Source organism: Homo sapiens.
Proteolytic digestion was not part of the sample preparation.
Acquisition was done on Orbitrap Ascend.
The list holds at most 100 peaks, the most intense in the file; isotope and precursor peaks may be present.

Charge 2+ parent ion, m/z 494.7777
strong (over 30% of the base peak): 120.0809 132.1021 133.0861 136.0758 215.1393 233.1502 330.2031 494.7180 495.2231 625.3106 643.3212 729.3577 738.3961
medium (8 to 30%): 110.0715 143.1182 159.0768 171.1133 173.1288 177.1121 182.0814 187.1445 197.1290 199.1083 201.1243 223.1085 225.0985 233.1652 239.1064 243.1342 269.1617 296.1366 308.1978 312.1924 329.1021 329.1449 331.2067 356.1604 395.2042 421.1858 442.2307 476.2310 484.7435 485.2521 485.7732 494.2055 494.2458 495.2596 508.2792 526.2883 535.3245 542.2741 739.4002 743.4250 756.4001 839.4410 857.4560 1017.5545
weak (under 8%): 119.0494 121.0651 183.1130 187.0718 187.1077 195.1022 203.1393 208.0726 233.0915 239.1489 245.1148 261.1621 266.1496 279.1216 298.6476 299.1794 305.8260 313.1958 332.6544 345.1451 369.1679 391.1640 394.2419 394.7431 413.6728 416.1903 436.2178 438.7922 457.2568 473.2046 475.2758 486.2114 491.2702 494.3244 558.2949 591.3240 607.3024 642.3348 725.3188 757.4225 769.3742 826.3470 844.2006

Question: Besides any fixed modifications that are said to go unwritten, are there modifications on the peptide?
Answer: None.

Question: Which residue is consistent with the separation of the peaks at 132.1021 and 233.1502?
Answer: For a gap of 101.0481, the match is threonine (T), with residue mass 101.0477.

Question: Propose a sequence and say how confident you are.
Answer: SHAVFTITI
Estimated confidence: 99%
Runners-up: none in contention

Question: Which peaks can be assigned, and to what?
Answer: 233.15 y2 | 625.31 b6-H2O | 643.32 b6 | 738.40 b7-H2O | 215.14 y2-H2O | 120.08 imm F | 132.10 y1 | 395.20 b4 | 225.10 b2 | 756.40 b7 | 296.14 b3 | 542.27 b5 | 171.11 internal-AV | 839.44 b8-H2O | 857.46 b8 | 739.40 b7-H2O M+1 | 110.07 imm H | 143.12 internal-AV-CO | 485.77 precursor-H2O(2+)

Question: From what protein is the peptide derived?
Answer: Kinesin-like protein KIF15 (KIF15, Q9NS87), residues 236 to 244.

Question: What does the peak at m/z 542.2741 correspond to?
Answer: m/z 542.2741: b5, the first 5 residues (SHAVF), charge 1+.

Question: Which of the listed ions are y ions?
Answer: y1 and y2.

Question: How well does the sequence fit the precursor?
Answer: Taking 494.7767 as the calculated m/z, the error equals +1.9 ppm.